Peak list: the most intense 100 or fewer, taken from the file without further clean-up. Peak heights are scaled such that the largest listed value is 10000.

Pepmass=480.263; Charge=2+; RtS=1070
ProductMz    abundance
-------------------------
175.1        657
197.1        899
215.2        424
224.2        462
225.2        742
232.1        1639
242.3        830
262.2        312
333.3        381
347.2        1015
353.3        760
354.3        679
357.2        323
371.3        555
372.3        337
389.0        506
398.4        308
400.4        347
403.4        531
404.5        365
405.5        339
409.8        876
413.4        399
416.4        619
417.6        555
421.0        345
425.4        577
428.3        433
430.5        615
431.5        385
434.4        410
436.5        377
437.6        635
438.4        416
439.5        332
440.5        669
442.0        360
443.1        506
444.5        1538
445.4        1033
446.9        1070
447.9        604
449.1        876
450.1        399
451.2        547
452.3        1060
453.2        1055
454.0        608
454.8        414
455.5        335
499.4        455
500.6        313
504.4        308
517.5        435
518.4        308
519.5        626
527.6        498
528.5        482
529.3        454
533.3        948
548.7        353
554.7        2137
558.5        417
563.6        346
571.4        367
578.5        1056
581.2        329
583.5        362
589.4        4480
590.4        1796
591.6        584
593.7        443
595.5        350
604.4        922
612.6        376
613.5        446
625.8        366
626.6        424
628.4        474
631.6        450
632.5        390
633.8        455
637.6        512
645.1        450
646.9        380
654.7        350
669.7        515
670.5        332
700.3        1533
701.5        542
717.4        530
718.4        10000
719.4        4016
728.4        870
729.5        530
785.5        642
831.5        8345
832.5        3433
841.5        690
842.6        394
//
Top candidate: KLEEID(+57.02)R (50%); or anything else (50%)
Observed mass: 958.511 Da
Peak labels: 175.1 is y1 +R, 347.2 is y2 +D(+57.02), 589.4 is y4 +EI, 718.4 is y5 +E, 831.5 is y6 +L, 242.3 is b2 +KL, 371.3 is b3 +E, 613.5 is b5 +EI, 785.5 is b6 +D(+57.02), 700.3 is y5-H2O, 224.2 is b2-H2O, 225.2 is b2-NH3, 353.3 is b3-H2O, 590.4 is y4 iso1, 701.5 is y5-H2O iso1, 719.4 is y5 iso1, 832.5 is y6 iso1

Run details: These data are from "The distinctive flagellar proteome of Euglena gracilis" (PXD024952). The biological material was derived from Euglena gracilis. The digesting enzyme was trypsin. Acquisition: CID on LTQ Orbitrap Velos. MS2 resolution: low (0.5 m/z tolerance).